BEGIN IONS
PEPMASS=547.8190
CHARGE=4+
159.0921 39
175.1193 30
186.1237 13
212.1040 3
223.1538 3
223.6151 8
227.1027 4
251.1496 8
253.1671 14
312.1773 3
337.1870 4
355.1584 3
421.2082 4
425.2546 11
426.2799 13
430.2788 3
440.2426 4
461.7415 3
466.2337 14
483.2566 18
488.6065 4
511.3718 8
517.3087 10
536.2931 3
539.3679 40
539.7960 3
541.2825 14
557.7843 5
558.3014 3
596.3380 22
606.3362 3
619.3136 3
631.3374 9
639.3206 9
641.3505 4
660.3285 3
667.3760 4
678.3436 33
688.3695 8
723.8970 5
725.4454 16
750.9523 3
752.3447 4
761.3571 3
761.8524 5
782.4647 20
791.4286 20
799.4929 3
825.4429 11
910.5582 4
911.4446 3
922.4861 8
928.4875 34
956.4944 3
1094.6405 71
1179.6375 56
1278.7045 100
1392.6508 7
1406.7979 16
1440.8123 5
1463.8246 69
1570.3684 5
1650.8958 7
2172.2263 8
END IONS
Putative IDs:
1) (cam)-IRVIWGKVTRPHGNSGVVR | 0.65
Precursor neutral mass: 2187.247 Da
Peak assignments:
imm(W): 159.0921
y1: 175.1193
int. GK: 186.1237
b3: 426.2799
y4: 430.2788
y9++: 461.7415
y14+++: 488.6065
a4: 511.3718
y5: 517.3087
b4: 539.3679
y10++: 539.7960
y12-NH3++: 631.3374
y7: 688.3695
y14-NH3++: 723.8970
b5: 725.4454
b12++: 750.9523
b6: 782.4647
y8: 825.4429
b7: 910.5582
y9: 922.4861
y11: 1179.6375
y12: 1278.7045
y13: 1406.7979
y14: 1463.8246

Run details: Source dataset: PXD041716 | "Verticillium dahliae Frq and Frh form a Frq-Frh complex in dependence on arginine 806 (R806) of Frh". The analysed material came from Verticillium dahliae JR2. Sample details: strain: JR2; material: mycelium; medium: simulated xylem medium; time: 2 days; extract: GFP pull-down eluate. The proteins had been digested by trypsin. Measured on Q Exactive HF. Multiply charged fragments may be listed at their singly charged m/z, since the data were charge-deconvoluted.